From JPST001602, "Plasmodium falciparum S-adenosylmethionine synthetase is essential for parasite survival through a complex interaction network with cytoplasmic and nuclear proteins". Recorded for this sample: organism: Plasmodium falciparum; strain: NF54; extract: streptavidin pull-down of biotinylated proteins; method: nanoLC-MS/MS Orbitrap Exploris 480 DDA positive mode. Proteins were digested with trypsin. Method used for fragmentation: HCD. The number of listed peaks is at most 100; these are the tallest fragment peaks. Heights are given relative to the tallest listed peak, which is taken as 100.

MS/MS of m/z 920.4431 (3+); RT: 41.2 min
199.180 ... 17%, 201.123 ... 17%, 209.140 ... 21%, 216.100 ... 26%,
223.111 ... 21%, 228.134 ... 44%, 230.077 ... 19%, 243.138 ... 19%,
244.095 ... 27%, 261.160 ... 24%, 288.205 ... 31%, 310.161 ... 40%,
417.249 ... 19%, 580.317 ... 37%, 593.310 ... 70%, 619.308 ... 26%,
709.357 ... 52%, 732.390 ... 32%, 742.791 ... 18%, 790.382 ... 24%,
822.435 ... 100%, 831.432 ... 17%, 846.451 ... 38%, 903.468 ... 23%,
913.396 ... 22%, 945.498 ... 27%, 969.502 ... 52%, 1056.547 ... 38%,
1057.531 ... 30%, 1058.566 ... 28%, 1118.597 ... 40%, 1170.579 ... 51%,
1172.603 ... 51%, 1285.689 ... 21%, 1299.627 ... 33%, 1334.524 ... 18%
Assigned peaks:
mz,ion
822.435,y6+
969.502,y7+
709.357,y5+
1170.579,y9+
228.134,internal LN
310.161,b5++
846.451,b7+
1056.547,y8+
580.317,y4+
1299.627,y10+
732.390,b6+
288.205,y2+
244.095,internal EN
619.308,b5+
216.100,internal EN-CO
261.160,internal FL
417.249,y3+
243.138,internal LE
Peptide call: KDDFLLNLEENEENSFLEYEIR
Confidence: 0.99
Close rivals: none found
Mass error: +3.7 ppm; Explained intensity: 59%; Cleavages seen: 12 of 21; Order not fixed by the main ion series: K1-L5, L8-E12, I21-R22